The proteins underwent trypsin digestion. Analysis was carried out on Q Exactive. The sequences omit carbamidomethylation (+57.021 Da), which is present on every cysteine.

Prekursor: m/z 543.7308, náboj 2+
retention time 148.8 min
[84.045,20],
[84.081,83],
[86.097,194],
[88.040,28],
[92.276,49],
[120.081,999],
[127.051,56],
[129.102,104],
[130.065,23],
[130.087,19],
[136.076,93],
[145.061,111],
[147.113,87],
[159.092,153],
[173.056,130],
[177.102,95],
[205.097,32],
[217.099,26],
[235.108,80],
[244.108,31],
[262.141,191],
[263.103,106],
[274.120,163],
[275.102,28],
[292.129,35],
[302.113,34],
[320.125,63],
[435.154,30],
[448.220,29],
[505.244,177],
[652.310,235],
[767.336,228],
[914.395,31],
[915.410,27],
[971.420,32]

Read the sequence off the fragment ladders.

A neutral mass of 1085.447 Da follows from the precursor at m/z 543.7308 with charge 2+.

y ladder (C-terminus first), start = water + proton (19.018):
y1 147.113: +128.095 = K
y2 262.141: +115.028 = D
y3 448.220: +186.079 = W
y4 505.244: +57.024 = G
y5 652.310: +147.066 = F
y6 767.336: +115.026 = D
y8 971.420: +204.084 = maybe F + G; order not shown
The gap from the last y ion to the whole peptide (MH+) is 115.03, which corresponds to tentatively D

Stepping through the b ions from the N-terminus, beginning from a proton (1.007):
b2 173.056: +172.049 = maybe D + G; order not shown
b3 320.125: +147.069 = F
b4 435.154: +115.029 = D

Across the two ladders, b 173.056 to the complement of y 971.420: 57.01 = G

These singly charged ions give only part of the sequence: (115.03 Da)GFDFGWDK.

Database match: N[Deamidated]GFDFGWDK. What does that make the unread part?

- N[Deamidated]: calculated 115.027, observed 115.03
Peptide mass: 1085.445 Da (calculated).

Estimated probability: 0.99
Ions assigned: 84.081 (immonium K-NH3) | 88.040 (a1) | 120.081 (immonium F) | 129.102 (y1-H2O) | 130.087 (y1-NH3) | 145.061 (a2) | 147.113 (y1) | 159.092 (immonium W) | 173.056 (b2) | 177.102 (int(GF-CO)) | 205.097 (int(GF)) | 235.108 (int(FD-CO)) | 244.108 (int(GW)) | 262.141 (y2) | 263.103 (int(FD)) | 292.129 (a3) | 302.113 (b3-H2O) | 320.125 (b3) | 435.154 (b4) | 448.220 (y3) | 505.244 (y4) | 652.310 (y5) | 767.336 (y6) | 971.420 (y8)